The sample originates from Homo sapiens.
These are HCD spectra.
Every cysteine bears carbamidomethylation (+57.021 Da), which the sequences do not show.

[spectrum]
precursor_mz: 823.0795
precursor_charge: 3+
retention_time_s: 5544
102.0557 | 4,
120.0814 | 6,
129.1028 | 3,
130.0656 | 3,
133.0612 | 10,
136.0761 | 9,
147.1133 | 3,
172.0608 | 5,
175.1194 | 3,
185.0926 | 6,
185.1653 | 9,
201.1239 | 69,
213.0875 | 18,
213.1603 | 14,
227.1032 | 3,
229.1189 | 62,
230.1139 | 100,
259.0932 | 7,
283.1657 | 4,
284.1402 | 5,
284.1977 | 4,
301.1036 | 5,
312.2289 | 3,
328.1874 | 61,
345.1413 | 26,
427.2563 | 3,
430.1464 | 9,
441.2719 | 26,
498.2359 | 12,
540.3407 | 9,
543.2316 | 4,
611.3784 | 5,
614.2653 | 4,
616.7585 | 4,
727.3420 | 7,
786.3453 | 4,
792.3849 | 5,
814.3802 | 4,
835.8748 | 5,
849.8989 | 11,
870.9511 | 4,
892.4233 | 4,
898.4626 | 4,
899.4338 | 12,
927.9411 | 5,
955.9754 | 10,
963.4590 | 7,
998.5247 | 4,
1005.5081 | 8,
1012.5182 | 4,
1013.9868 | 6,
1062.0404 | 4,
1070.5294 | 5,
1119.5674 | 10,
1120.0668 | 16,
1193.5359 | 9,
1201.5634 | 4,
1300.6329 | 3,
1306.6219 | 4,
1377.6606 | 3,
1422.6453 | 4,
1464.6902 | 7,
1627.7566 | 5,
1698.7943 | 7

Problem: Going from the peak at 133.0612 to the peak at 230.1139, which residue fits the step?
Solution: The distance between the peaks is 97.0527, which fits the residue mass of proline (P), 97.0528.

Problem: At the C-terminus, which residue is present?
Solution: It is asparagine (N).

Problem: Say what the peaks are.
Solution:
- y(1)+, 133.0612
- y(2)+, 230.1139
- y(3)+, 345.1413
- y(6)+, 727.3420
- y(12)+, 1422.6453
- y(18)++, 1013.9868
- y(19)++, 1070.5294
- y(20)++, 1120.0668
- b(2)+, 229.1189
- b(3)+, 328.1874
- b(4)+, 441.2719
- b(5)+, 540.3407
- b(6)+, 611.3784
- b(16)++, 870.9511
- b(18)++, 1012.5182
- b(20)++, 1119.5674
- y(2)-NH3+, 213.0875
- a(2)+, 201.1239
- internal-IV-CO, 185.1653
- internal-IV, 213.1603
- internal-EP, 227.1032
- internal-EE, 259.0932
- internal-PW, 284.1402
- internal-LVA, 284.1977
- internal-VLV, 312.2289
- internal-PWVD, 498.2359
- immonium E, 102.0557
- immonium Y, 136.0761

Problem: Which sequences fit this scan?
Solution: DIVLVAYSALGSHREEPWVDPN
Estimated confidence: 99%